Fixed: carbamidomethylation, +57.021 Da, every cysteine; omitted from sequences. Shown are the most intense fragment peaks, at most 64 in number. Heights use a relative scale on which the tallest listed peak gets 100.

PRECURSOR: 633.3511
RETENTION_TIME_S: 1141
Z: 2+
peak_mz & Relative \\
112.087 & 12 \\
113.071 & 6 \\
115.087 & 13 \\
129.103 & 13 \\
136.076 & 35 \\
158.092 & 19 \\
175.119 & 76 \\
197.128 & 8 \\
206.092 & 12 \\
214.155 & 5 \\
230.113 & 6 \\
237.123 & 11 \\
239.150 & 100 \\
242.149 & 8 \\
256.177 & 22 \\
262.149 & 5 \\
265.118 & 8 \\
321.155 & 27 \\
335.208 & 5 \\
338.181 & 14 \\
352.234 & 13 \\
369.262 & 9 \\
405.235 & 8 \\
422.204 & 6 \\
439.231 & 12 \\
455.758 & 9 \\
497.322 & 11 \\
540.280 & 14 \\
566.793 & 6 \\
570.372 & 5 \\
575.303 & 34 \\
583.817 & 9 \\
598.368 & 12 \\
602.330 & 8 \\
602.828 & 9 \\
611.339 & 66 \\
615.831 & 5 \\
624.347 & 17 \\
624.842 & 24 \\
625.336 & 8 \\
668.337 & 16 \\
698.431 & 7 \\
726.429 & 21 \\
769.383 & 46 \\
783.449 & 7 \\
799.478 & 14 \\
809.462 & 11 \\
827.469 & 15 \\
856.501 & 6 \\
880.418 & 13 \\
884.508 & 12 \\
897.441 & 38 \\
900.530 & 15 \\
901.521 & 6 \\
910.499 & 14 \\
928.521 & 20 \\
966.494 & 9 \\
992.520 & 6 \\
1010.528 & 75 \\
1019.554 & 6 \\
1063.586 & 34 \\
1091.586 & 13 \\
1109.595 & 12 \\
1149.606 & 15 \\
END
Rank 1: VRLQTQTTYR
Probability correct: 99%
PTMs: none; Molecular formula: C54H92N18O17; Theoretical neutral mass: 1264.6888 Da; Precursor mass error: -0.9 ppm; Bonds covered: 9 of 9; Precursor neutral mass: 1264.688 Da; Residues the ladder does not order: none
Ions assigned: y_1 175.119, y_2 338.181, y_3 439.231, y_4 540.280, y_5 668.337, y_6 769.383, y_7 897.441, y_8 1010.528, y_9++ 583.817, b_2 256.177, b_3 369.262, b_4 497.322, b_5 598.368, b_6 726.429, b_7 827.469, b_8 928.521, b_9 1091.586, y_1-NH3 158.092, y_2-NH3 321.155, y_3-NH3 422.204, y_7-NH3 880.418, y_8-H2O 992.520, y_9-NH3 1149.606, y_9-NH3++ 575.303, b_2-NH3 239.150, b_3-NH3 352.234, b_7-H2O 809.462, b_7-H2O++ 405.235, b_8-H2O++ 455.758, a_5 570.372, a_6 698.431, a_7 799.478, a_8 900.530, a_9 1063.586, prec-H2O++ 624.347, prec-NH3++ 624.842, internal LQ-CO 214.155, internal QT 230.113, internal TY-CO 237.123, internal LQ 242.149, internal TY 265.118, Imm-R-NH3 112.087, Imm-Y 136.076

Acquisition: Fragmentation technique: HCD. These are synthetic peptides, not a digest.